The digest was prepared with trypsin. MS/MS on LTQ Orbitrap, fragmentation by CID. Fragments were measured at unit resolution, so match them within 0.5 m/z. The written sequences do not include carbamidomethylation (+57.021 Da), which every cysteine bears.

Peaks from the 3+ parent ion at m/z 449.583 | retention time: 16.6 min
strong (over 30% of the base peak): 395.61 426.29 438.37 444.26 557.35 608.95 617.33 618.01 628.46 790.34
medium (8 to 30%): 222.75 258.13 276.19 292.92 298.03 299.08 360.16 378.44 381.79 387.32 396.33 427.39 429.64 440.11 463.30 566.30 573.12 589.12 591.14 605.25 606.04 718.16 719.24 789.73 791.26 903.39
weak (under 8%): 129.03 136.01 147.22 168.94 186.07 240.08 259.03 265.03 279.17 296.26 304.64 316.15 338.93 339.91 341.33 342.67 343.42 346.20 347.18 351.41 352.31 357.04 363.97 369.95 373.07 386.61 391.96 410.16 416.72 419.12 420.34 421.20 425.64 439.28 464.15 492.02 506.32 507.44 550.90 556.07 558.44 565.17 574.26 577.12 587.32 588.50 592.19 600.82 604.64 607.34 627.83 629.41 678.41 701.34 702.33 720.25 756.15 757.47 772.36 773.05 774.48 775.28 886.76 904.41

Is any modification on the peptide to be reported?
No, nothing to report.

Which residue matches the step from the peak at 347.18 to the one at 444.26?
Gap: 97.08 | Match: proline (P) | Residue mass: 97.05

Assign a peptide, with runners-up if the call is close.
LGKYEQAIPAEK
ID confidence: almost certain, 99%

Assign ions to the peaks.
immonium Y 136.01 | y(1) 147.22 | y(4)^2 or b(4)-H2O^2 222.75 | y(2)-H2O 258.13 | y(2) 276.19 | y(3) 347.18 | b(6)^2 360.16 | b(7)^2 395.61 | y(4)-H2O 426.29 | y(4)-H2O isotope 427.39 | y(4) 444.26 | y(5) 557.35 | y(5) isotope 558.44 | y(10)^2 589.12 | b(11)^2 600.82 | y(11)^2 617.33 | y(6) 628.46 | y(6) isotope 629.41 | b(7) 790.34 | b(7) isotope 791.26 | b(8) 903.39 | b(8) isotope 904.41